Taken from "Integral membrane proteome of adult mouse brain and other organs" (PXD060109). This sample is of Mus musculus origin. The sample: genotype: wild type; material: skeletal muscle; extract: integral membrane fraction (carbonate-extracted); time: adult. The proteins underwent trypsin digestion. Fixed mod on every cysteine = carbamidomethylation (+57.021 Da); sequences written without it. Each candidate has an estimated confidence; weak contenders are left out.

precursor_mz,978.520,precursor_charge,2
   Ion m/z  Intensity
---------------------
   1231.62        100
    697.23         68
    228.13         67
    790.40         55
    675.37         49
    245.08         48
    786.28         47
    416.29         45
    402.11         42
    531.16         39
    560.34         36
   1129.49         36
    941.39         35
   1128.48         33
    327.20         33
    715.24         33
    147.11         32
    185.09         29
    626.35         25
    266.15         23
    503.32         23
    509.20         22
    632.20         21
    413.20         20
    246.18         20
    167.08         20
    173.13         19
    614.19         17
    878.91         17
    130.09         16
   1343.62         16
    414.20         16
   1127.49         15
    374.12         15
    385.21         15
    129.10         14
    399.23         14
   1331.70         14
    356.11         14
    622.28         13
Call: VQVLDAVPTNGLTDADVTK
Certainty: 0.90
Could also be: none
PTMs: none
Calculated mass: 1955.0211 Da
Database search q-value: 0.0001
Species: Mus musculus
Order not shown by the fragments: V1-Q2, L4-A6, P8-T18
Peak identities:
  129.10 y1-H2O+
  130.09 y1-NH3+
  147.11 y1+
  228.13 b2+
  327.20 b3+
  399.23 VLDA internal
  626.35 b6+
  1231.62 y12+